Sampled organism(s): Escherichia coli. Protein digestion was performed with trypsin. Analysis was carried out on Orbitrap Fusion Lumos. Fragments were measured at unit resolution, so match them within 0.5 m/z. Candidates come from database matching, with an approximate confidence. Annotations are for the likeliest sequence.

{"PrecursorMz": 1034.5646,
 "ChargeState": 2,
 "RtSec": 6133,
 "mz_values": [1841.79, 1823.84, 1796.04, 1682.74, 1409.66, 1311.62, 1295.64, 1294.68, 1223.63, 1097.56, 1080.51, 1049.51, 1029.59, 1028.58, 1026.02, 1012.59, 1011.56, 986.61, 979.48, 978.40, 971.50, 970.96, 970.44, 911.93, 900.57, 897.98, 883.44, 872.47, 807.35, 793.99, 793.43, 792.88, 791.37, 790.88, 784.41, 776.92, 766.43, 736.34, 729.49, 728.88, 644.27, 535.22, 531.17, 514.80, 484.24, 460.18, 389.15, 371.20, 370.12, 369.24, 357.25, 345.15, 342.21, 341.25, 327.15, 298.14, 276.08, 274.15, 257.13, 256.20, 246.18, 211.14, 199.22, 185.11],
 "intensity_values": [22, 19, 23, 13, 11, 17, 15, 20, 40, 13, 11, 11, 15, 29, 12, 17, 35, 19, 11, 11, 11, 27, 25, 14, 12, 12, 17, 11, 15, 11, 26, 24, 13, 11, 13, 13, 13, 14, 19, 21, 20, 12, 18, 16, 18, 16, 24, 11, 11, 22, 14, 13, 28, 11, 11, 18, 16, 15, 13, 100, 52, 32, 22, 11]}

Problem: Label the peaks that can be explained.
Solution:
y2: 246.18
y7: 872.47
y8: 1028.58
y11: 1311.62
y13^2: 793.43
b3: 256.20
b4: 369.24
b5: 484.24
b6: 644.27
b14^2: 790.88
b16^2: 911.93
y3-18: 357.25
y8-17: 1011.56
y10-17: 1223.63
y11-17: 1294.68
y15-18^2: 897.98
a4: 341.25
y8-17 M+1: 1012.59
y8 M+1: 1029.59
y11-17 M+1: 1295.64

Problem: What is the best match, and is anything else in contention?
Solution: AALIDC(+57.02)LAPDRRVEIEVK, 99%